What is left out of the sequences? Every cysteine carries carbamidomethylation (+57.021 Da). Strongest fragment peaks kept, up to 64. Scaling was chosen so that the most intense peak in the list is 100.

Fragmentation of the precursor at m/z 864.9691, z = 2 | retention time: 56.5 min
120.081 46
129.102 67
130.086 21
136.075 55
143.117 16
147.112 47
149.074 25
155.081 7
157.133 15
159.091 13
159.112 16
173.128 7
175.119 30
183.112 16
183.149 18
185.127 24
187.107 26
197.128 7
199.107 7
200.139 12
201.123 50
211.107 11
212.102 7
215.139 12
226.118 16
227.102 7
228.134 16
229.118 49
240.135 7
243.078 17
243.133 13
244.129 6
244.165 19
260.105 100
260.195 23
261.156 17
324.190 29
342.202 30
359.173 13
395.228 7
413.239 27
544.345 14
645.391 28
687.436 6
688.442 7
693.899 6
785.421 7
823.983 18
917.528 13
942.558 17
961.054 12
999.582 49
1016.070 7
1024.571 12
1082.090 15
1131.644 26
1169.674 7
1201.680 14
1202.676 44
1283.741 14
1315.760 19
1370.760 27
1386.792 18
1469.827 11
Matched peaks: 147.112 y1 +K, 261.156 y2 +N, 544.345 y5 +GLL, 645.391 y6 +T, 942.558 y9 +PTV, 999.582 y10 +G, 1169.674 y12 +GI, 1370.760 y15 +SGG, 1469.827 y16 +V, 260.105 b2 +MQ, 359.173 b3 +V, 129.102 y1-H2O, 130.086 y1-NH3, 244.129 y2-NH3, 243.078 b2-NH3, 228.134 int GGI
Proposed sequence: MQVSGGGIGPTVTGLLNK (confidence 99%)
Calculated mass: 1727.9240 Da; Share of listed intensity explained: 34%; Stretches of unproven order: M1-Q2, S4-G6, G7-I8, P10-V12, G14-L16

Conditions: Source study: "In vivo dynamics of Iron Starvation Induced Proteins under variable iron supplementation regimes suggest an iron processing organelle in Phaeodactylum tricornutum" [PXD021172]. Source organism: Phaeodactylum tricornutum. The sample: material: cells. Proteolytic enzyme: trypsin. Measured on Q Exactive Plus.